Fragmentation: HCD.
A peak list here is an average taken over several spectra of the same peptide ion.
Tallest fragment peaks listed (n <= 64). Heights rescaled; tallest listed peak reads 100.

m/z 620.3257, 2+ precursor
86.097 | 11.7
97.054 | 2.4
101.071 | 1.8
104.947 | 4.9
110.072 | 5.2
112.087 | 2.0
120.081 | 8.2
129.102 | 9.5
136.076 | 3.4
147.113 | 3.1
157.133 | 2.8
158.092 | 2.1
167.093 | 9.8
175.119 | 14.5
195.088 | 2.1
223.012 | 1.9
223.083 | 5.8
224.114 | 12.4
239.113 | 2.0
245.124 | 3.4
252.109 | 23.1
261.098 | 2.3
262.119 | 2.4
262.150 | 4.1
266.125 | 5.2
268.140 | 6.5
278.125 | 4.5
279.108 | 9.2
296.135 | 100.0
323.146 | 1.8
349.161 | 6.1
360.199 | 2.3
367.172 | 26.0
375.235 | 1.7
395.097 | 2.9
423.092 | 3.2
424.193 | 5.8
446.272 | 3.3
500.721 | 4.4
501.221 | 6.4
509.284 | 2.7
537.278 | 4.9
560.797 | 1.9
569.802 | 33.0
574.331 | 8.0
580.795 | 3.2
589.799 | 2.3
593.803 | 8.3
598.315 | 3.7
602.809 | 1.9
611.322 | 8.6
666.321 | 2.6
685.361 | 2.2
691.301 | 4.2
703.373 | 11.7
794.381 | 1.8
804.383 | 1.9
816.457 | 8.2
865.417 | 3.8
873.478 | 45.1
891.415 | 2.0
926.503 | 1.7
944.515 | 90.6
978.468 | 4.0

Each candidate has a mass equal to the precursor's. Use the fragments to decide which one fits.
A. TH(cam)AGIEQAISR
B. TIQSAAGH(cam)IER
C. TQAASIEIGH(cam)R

A, which is TH(cam)AGIEQAISR. Number of matched b and y ions: 17 for A, 3 for B and 2 for C.

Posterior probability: 0.95
Fragment matches: 175.119 [y1] | 262.150 [y2] | 375.235 [y3] | 446.272 [y4] | 574.331 [y5] | 703.373 [y6] | 816.457 [y7] | 873.478 [y8] | 944.515 [y9] | 569.802 [y10²⁺] | 296.135 [b2] | 367.172 [b3] | 424.193 [b4] | 537.278 [b5] | 666.321 [b6] | 794.381 [b7] | 865.417 [b8] | 158.092 [y1-NH3] | 245.124 [y2-NH3] | 685.361 [y6-H2O] | 926.503 [y9-H2O] | 560.797 [y10-H2O²⁺] | 278.125 [b2-H2O] | 349.161 [b3-H2O] | 268.140 [a2] | 509.284 [a5] | 611.322 [parent-H2O²⁺] | 266.125 [int H(cam)A] | 323.146 [int H(cam)AG] | 86.097 [immonium L/I] | 101.071 [immonium Q] | 110.072 [immonium H] | 112.087 [immonium R-NH3]